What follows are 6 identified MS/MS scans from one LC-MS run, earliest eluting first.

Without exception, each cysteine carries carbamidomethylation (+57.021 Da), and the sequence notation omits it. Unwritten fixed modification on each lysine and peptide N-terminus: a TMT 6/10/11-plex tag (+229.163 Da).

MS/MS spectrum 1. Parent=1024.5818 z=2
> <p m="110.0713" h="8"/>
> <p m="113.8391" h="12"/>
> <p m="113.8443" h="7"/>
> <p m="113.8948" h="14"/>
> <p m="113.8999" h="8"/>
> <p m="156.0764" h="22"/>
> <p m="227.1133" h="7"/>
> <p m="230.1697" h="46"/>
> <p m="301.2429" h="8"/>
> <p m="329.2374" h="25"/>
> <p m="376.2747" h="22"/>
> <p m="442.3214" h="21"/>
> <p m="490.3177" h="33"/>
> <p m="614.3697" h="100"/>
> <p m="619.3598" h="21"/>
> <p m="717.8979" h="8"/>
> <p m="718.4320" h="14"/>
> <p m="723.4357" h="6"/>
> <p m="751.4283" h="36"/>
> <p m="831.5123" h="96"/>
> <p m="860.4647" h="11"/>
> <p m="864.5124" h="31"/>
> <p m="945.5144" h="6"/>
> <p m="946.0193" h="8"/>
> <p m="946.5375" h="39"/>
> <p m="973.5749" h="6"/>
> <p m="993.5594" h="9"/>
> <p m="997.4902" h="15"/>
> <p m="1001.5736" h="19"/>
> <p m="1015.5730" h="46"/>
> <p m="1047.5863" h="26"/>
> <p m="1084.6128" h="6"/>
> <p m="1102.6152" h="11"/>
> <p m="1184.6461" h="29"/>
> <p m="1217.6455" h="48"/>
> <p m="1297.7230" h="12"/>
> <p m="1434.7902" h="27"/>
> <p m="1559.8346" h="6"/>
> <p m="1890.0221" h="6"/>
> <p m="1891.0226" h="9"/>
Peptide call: VLGDHLHTN(+0.98)LVENK
Conf.: 99%
Other possibilities: none found
Calculated monoisotopic mass: 2047.1468 Da | Bond coverage: 12 of 13 | Precursor neutral mass: 2047.149 Da | Order not fixed by the main ion series: G3-D4
Fragment annotation:
> <p m="110.0713" h="8"/> immonium H
> <p m="113.8391" h="12"/> unassigned
> <p m="113.8443" h="7"/> unassigned
> <p m="113.8948" h="14"/> unassigned
> <p m="113.8999" h="8"/> unassigned
> <p m="156.0764" h="22"/> unassigned
> <p m="227.1133" h="7"/> unassigned
> <p m="230.1697" h="46"/> cleaved tag
> <p m="301.2429" h="8"/> a1+
> <p m="329.2374" h="25"/> b1+
> <p m="376.2747" h="22"/> y1+
> <p m="442.3214" h="21"/> b2+
> <p m="490.3177" h="33"/> y2+
> <p m="614.3697" h="100"/> b4+
> <p m="619.3598" h="21"/> y3+
> <p m="717.8979" h="8"/> y10++
> <p m="718.4320" h="14"/> y4+
> <p m="723.4357" h="6"/> a5+
> <p m="751.4283" h="36"/> b5+
> <p m="831.5123" h="96"/> y5+
> <p m="860.4647" h="11"/> y13++
> <p m="864.5124" h="31"/> b6+
> <p m="945.5144" h="6"/> unassigned
> <p m="946.0193" h="8"/> unassigned
> <p m="946.5375" h="39"/> y6+
> <p m="973.5749" h="6"/> a7+
> <p m="993.5594" h="9"/> unassigned
> <p m="997.4902" h="15"/> unassigned
> <p m="1001.5736" h="19"/> b7+
> <p m="1015.5730" h="46"/> precursor-H2O++
> <p m="1047.5863" h="26"/> y7+
> <p m="1084.6128" h="6"/> b8-H2O+
> <p m="1102.6152" h="11"/> b8+
> <p m="1184.6461" h="29"/> y8+
> <p m="1217.6455" h="48"/> b9+
> <p m="1297.7230" h="12"/> y9+
> <p m="1434.7902" h="27"/> y10+
> <p m="1559.8346" h="6"/> unassigned
> <p m="1890.0221" h="6"/> unassigned
> <p m="1891.0226" h="9"/> unassigned

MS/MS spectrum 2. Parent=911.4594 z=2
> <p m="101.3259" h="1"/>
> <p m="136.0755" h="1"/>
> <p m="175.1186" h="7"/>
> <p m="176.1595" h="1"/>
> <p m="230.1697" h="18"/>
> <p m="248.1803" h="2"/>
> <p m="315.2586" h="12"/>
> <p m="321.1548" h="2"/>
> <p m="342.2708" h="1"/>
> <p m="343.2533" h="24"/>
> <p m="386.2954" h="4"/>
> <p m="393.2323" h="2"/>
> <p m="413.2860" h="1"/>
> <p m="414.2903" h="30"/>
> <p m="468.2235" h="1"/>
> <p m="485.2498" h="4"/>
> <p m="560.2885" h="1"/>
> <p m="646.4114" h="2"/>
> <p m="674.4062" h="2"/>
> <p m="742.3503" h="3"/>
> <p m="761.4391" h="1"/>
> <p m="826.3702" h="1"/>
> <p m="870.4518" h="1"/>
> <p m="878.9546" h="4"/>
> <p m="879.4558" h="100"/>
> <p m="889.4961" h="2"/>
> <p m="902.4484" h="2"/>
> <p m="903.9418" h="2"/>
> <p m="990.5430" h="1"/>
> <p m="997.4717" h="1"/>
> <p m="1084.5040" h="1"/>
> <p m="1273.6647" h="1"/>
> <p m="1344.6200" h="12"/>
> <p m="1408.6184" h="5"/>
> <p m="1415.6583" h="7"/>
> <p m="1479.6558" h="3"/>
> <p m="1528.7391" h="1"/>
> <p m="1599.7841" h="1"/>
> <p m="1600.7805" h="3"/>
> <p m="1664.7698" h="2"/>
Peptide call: IAPYSGATM(+15.99)AEFYR
Conf.: 99%
Other possibilities: none found
Calculated monoisotopic mass: 1820.8970 Da | Bond coverage: 8 of 13 | Precursor neutral mass: 1820.904 Da | Order not fixed by the main ion series: P3-Y4, G6-A7, M9-E11, F12-Y13
Fragment annotation:
> <p m="101.3259" h="1"/> unassigned
> <p m="136.0755" h="1"/> immonium Y
> <p m="175.1186" h="7"/> y1+
> <p m="176.1595" h="1"/> unassigned
> <p m="230.1697" h="18"/> cleaved tag
> <p m="248.1803" h="2"/> unassigned
> <p m="315.2586" h="12"/> a1+
> <p m="321.1548" h="2"/> y2-NH3+
> <p m="342.2708" h="1"/> unassigned
> <p m="343.2533" h="24"/> b1+
> <p m="386.2954" h="4"/> a2+
> <p m="393.2323" h="2"/> unassigned
> <p m="413.2860" h="1"/> unassigned
> <p m="414.2903" h="30"/> b2+
> <p m="468.2235" h="1"/> y3-NH3+
> <p m="485.2498" h="4"/> y3+
> <p m="560.2885" h="1"/> unassigned
> <p m="646.4114" h="2"/> a4+
> <p m="674.4062" h="2"/> b4+
> <p m="742.3503" h="3"/> unassigned
> <p m="761.4391" h="1"/> b5+
> <p m="826.3702" h="1"/> unassigned
> <p m="870.4518" h="1"/> unassigned
> <p m="878.9546" h="4"/> unassigned
> <p m="879.4558" h="100"/> precursor-CH4SO++
> <p m="889.4961" h="2"/> b7+
> <p m="902.4484" h="2"/> precursor-H2O++
> <p m="903.9418" h="2"/> unassigned
> <p m="990.5430" h="1"/> b8+
> <p m="997.4717" h="1"/> y9-CH4SO+
> <p m="1084.5040" h="1"/> y10-CH4SO+
> <p m="1273.6647" h="1"/> b11-CH4SO+
> <p m="1344.6200" h="12"/> y12-CH4SO+
> <p m="1408.6184" h="5"/> y12+
> <p m="1415.6583" h="7"/> y13-CH4SO+
> <p m="1479.6558" h="3"/> y13+
> <p m="1528.7391" h="1"/> unassigned
> <p m="1599.7841" h="1"/> unassigned
> <p m="1600.7805" h="3"/> unassigned
> <p m="1664.7698" h="2"/> unassigned

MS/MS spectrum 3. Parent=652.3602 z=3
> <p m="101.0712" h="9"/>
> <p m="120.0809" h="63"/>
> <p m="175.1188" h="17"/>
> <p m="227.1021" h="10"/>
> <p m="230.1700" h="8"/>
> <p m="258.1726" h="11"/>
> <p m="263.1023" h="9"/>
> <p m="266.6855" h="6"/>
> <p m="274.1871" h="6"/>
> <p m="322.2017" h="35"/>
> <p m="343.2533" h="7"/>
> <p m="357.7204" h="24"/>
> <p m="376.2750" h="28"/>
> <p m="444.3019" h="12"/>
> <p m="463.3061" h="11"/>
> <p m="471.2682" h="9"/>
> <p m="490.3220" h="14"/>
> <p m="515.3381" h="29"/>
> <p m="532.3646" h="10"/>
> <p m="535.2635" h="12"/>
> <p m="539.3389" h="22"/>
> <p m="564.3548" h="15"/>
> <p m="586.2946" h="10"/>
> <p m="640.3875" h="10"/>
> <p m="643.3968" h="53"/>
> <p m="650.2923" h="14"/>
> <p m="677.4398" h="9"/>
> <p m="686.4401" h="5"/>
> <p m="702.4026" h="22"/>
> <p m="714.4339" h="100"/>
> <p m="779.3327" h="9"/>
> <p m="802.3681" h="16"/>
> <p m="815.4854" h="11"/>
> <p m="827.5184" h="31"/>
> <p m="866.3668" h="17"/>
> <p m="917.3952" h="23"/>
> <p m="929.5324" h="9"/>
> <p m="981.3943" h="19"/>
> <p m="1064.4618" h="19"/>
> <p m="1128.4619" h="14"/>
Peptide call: IFPDLNTGNNTYK
Conf.: 99%
Other possibilities: none found
Calculated monoisotopic mass: 1954.0566 Da | Bond coverage: 8 of 12 | Precursor neutral mass: 1954.059 Da | Order not fixed by the main ion series: P3-D4, T7-N10
Fragment annotation:
> <p m="101.0712" h="9"/> unassigned
> <p m="120.0809" h="63"/> immonium F
> <p m="175.1188" h="17"/> unassigned
> <p m="227.1021" h="10"/> unassigned
> <p m="230.1700" h="8"/> cleaved tag
> <p m="258.1726" h="11"/> unassigned
> <p m="263.1023" h="9"/> unassigned
> <p m="266.6855" h="6"/> unassigned
> <p m="274.1871" h="6"/> unassigned
> <p m="322.2017" h="35"/> unassigned
> <p m="343.2533" h="7"/> b1+
> <p m="357.7204" h="24"/> unassigned
> <p m="376.2750" h="28"/> y1+
> <p m="444.3019" h="12"/> unassigned
> <p m="463.3061" h="11"/> unassigned
> <p m="471.2682" h="9"/> unassigned
> <p m="490.3220" h="14"/> b2+
> <p m="515.3381" h="29"/> unassigned
> <p m="532.3646" h="10"/> unassigned
> <p m="535.2635" h="12"/> unassigned
> <p m="539.3389" h="22"/> y2+
> <p m="564.3548" h="15"/> unassigned
> <p m="586.2946" h="10"/> unassigned
> <p m="640.3875" h="10"/> y3+
> <p m="643.3968" h="53"/> unassigned
> <p m="650.2923" h="14"/> unassigned
> <p m="677.4398" h="9"/> unassigned
> <p m="686.4401" h="5"/> unassigned
> <p m="702.4026" h="22"/> b4+
> <p m="714.4339" h="100"/> unassigned
> <p m="779.3327" h="9"/> unassigned
> <p m="802.3681" h="16"/> unassigned
> <p m="815.4854" h="11"/> b5+
> <p m="827.5184" h="31"/> unassigned
> <p m="866.3668" h="17"/> unassigned
> <p m="917.3952" h="23"/> unassigned
> <p m="929.5324" h="9"/> b6+
> <p m="981.3943" h="19"/> unassigned
> <p m="1064.4618" h="19"/> unassigned
> <p m="1128.4619" h="14"/> unassigned

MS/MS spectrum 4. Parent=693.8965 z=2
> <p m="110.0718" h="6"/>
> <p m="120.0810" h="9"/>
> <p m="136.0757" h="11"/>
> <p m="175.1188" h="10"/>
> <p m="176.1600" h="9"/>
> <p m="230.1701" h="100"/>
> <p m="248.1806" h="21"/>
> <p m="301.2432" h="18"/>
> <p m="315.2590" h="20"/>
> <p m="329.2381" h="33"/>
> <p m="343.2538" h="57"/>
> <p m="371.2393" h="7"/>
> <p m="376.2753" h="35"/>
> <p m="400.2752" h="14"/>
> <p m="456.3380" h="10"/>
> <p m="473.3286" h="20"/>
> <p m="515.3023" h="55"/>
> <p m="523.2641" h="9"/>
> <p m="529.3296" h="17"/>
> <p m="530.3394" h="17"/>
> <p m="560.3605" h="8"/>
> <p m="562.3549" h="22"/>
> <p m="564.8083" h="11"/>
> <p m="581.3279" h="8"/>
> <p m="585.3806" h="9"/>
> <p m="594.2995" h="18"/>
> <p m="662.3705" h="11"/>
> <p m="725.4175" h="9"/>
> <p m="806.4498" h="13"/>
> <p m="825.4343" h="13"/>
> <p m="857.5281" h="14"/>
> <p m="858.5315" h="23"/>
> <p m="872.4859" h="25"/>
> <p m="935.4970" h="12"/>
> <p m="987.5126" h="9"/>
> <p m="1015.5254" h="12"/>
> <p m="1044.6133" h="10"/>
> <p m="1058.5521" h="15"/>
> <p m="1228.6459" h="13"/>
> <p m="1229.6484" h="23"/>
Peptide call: VADFYWK
Conf.: 99%
Other possibilities: none found
Calculated monoisotopic mass: 1385.7749 Da | Bond coverage: 6 of 6 | Precursor neutral mass: 1385.778 Da | Order not fixed by the main ion series: none
Fragment annotation:
> <p m="110.0718" h="6"/> unassigned
> <p m="120.0810" h="9"/> immonium F
> <p m="136.0757" h="11"/> immonium Y
> <p m="175.1188" h="10"/> unassigned
> <p m="176.1600" h="9"/> unassigned
> <p m="230.1701" h="100"/> cleaved tag
> <p m="248.1806" h="21"/> unassigned
> <p m="301.2432" h="18"/> a1+
> <p m="315.2590" h="20"/> unassigned
> <p m="329.2381" h="33"/> b1+
> <p m="343.2538" h="57"/> unassigned
> <p m="371.2393" h="7"/> unassigned
> <p m="376.2753" h="35"/> y1+
> <p m="400.2752" h="14"/> b2+
> <p m="456.3380" h="10"/> unassigned
> <p m="473.3286" h="20"/> unassigned
> <p m="515.3023" h="55"/> b3+
> <p m="523.2641" h="9"/> unassigned
> <p m="529.3296" h="17"/> unassigned
> <p m="530.3394" h="17"/> unassigned
> <p m="560.3605" h="8"/> unassigned
> <p m="562.3549" h="22"/> y2+
> <p m="564.8083" h="11"/> unassigned
> <p m="581.3279" h="8"/> unassigned
> <p m="585.3806" h="9"/> unassigned
> <p m="594.2995" h="18"/> unassigned
> <p m="662.3705" h="11"/> b4+
> <p m="725.4175" h="9"/> y3+
> <p m="806.4498" h="13"/> unassigned
> <p m="825.4343" h="13"/> b5+
> <p m="857.5281" h="14"/> unassigned
> <p m="858.5315" h="23"/> unassigned
> <p m="872.4859" h="25"/> y4+
> <p m="935.4970" h="12"/> unassigned
> <p m="987.5126" h="9"/> y5+
> <p m="1015.5254" h="12"/> unassigned
> <p m="1044.6133" h="10"/> unassigned
> <p m="1058.5521" h="15"/> y6+
> <p m="1228.6459" h="13"/> unassigned
> <p m="1229.6484" h="23"/> unassigned

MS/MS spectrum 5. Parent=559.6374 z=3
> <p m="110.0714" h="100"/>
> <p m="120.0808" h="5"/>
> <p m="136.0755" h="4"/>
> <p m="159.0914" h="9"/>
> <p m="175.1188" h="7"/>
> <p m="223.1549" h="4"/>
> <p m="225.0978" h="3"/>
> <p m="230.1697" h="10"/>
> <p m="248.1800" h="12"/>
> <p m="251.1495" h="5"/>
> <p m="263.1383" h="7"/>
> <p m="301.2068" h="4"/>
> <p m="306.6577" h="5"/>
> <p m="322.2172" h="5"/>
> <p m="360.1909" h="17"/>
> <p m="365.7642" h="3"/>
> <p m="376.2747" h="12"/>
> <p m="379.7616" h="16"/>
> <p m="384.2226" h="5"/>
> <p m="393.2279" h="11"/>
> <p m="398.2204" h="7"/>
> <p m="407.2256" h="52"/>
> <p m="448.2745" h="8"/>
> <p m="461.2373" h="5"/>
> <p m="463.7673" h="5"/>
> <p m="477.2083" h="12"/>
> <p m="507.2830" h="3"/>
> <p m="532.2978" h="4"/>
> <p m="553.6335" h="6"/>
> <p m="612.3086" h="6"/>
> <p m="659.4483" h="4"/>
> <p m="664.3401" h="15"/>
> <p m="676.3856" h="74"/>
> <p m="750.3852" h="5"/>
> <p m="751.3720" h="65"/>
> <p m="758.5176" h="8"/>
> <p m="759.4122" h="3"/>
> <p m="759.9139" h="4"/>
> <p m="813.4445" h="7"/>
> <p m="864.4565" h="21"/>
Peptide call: AFIDHLSGLW(+31.99)TR
Conf.: 85%
Other possibilities: none found
Calculated monoisotopic mass: 1675.8885 Da | Bond coverage: 7 of 11 | Precursor neutral mass: 1675.890 Da | Order not fixed by the main ion series: I3-D4, G8-T11
Fragment annotation:
> <p m="110.0714" h="100"/> immonium H
> <p m="120.0808" h="5"/> immonium F
> <p m="136.0755" h="4"/> unassigned
> <p m="159.0914" h="9"/> immonium W
> <p m="175.1188" h="7"/> y1+
> <p m="223.1549" h="4"/> int. HL-CO
> <p m="225.0978" h="3"/> unassigned
> <p m="230.1697" h="10"/> cleaved tag
> <p m="248.1800" h="12"/> unassigned
> <p m="251.1495" h="5"/> int. HL
> <p m="263.1383" h="7"/> unassigned
> <p m="301.2068" h="4"/> b1+
> <p m="306.6577" h="5"/> unassigned
> <p m="322.2172" h="5"/> unassigned
> <p m="360.1909" h="17"/> unassigned
> <p m="365.7642" h="3"/> unassigned
> <p m="376.2747" h="12"/> unassigned
> <p m="379.7616" h="16"/> unassigned
> <p m="384.2226" h="5"/> unassigned
> <p m="393.2279" h="11"/> unassigned
> <p m="398.2204" h="7"/> b5-H2O++
> <p m="407.2256" h="52"/> b5++
> <p m="448.2745" h="8"/> b2+
> <p m="461.2373" h="5"/> unassigned
> <p m="463.7673" h="5"/> b6++
> <p m="477.2083" h="12"/> y3-NH3+
> <p m="507.2830" h="3"/> b7++
> <p m="532.2978" h="4"/> unassigned
> <p m="553.6335" h="6"/> precursor-H2O+++
> <p m="612.3086" h="6"/> unassigned
> <p m="659.4483" h="4"/> unassigned
> <p m="664.3401" h="15"/> y5+
> <p m="676.3856" h="74"/> b4+
> <p m="750.3852" h="5"/> unassigned
> <p m="751.3720" h="65"/> y6+
> <p m="758.5176" h="8"/> unassigned
> <p m="759.4122" h="3"/> unassigned
> <p m="759.9139" h="4"/> unassigned
> <p m="813.4445" h="7"/> b5+
> <p m="864.4565" h="21"/> y7+

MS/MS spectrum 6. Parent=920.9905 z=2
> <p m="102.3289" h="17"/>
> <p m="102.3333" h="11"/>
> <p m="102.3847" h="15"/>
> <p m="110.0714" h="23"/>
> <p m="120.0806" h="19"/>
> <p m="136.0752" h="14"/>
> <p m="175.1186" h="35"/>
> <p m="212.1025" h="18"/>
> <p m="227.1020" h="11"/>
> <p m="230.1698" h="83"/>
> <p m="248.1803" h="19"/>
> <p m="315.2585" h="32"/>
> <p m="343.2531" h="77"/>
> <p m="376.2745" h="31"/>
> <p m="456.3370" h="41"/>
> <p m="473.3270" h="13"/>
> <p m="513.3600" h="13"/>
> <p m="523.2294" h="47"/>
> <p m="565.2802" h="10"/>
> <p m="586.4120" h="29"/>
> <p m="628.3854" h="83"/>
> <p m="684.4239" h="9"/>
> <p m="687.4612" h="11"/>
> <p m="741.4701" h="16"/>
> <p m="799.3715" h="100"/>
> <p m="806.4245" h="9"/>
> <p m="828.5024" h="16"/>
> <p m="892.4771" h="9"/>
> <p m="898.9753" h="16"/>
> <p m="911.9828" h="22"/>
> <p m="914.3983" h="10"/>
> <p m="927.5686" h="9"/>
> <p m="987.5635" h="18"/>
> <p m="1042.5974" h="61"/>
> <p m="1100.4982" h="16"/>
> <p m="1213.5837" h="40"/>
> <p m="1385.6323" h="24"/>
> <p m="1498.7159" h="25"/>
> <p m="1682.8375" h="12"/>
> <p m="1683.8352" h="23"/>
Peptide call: LLGDLSVDTGTW(+31.99)FR
Conf.: 85%
Other possibilities: none found
Calculated monoisotopic mass: 1839.9570 Da | Bond coverage: 9 of 13 | Precursor neutral mass: 1839.966 Da | Order not fixed by the main ion series: T9-F13
Fragment annotation:
> <p m="102.3289" h="17"/> unassigned
> <p m="102.3333" h="11"/> unassigned
> <p m="102.3847" h="15"/> unassigned
> <p m="110.0714" h="23"/> unassigned
> <p m="120.0806" h="19"/> immonium F
> <p m="136.0752" h="14"/> unassigned
> <p m="175.1186" h="35"/> y1+
> <p m="212.1025" h="18"/> unassigned
> <p m="227.1020" h="11"/> unassigned
> <p m="230.1698" h="83"/> cleaved tag
> <p m="248.1803" h="19"/> unassigned
> <p m="315.2585" h="32"/> a1+
> <p m="343.2531" h="77"/> b1+
> <p m="376.2745" h="31"/> unassigned
> <p m="456.3370" h="41"/> b2+
> <p m="473.3270" h="13"/> unassigned
> <p m="513.3600" h="13"/> b3+
> <p m="523.2294" h="47"/> y3-NH3+
> <p m="565.2802" h="10"/> unassigned
> <p m="586.4120" h="29"/> unassigned
> <p m="628.3854" h="83"/> b4+
> <p m="684.4239" h="9"/> unassigned
> <p m="687.4612" h="11"/> unassigned
> <p m="741.4701" h="16"/> b5+
> <p m="799.3715" h="100"/> y6+
> <p m="806.4245" h="9"/> unassigned
> <p m="828.5024" h="16"/> b6+
> <p m="892.4771" h="9"/> unassigned
> <p m="898.9753" h="16"/> unassigned
> <p m="911.9828" h="22"/> precursor-H2O++
> <p m="914.3983" h="10"/> y7+
> <p m="927.5686" h="9"/> b7+
> <p m="987.5635" h="18"/> unassigned
> <p m="1042.5974" h="61"/> b8+
> <p m="1100.4982" h="16"/> y9+
> <p m="1213.5837" h="40"/> y10+
> <p m="1385.6323" h="24"/> y12+
> <p m="1498.7159" h="25"/> y13+
> <p m="1682.8375" h="12"/> unassigned
> <p m="1683.8352" h="23"/> unassigned

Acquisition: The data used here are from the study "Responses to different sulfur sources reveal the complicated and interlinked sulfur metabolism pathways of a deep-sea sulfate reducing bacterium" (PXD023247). Sampled organism(s): Oceanidesulfovibrio marinus. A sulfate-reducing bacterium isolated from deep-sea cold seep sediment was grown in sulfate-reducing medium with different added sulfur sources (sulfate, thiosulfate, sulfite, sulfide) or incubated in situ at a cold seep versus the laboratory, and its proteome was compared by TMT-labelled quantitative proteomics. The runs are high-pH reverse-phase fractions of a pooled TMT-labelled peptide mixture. The sample: run type: fraction series; strain: CS1; material: cells. The proteins had been digested by trypsin. Instrument and fragmentation method: Q Exactive Plus, HCD.